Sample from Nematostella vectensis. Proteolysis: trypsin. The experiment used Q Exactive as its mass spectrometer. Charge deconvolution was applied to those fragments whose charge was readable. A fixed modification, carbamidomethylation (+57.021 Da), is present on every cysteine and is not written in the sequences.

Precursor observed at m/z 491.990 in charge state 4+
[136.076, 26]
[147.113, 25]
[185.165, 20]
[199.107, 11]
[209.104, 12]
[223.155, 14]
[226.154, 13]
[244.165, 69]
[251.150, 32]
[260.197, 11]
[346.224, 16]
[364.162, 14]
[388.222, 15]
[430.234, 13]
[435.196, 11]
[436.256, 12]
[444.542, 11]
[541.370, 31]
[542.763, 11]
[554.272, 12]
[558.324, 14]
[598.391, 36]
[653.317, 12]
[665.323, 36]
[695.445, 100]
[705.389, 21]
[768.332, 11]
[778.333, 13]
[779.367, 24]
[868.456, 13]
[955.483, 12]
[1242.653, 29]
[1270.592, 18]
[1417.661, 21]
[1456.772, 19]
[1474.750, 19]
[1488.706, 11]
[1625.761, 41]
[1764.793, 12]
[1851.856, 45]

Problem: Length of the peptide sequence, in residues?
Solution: The peptide is 17 residues long.

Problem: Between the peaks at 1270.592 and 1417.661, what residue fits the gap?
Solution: A gap of 147.069 fits phenylalanine (F), residue mass 147.068.

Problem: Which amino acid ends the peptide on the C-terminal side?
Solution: K = lysine.

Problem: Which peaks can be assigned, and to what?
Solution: 244.165: y2, 1851.856: y16, 1625.761: y14, 136.076: immonium Y, 147.113: y1, 705.389: y6, 1417.661: y12, 1270.592: y11, 558.324: y5, 364.162: internal-PEH, 430.234: y4, 226.154: y2-H2O, 868.456: y7, 955.483: y8, 1488.706: y13, 435.196: internal-PEHA, 542.763: y9++

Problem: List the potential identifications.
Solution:
1. LPEHAFADESYFKGEPK (confidence 0.99)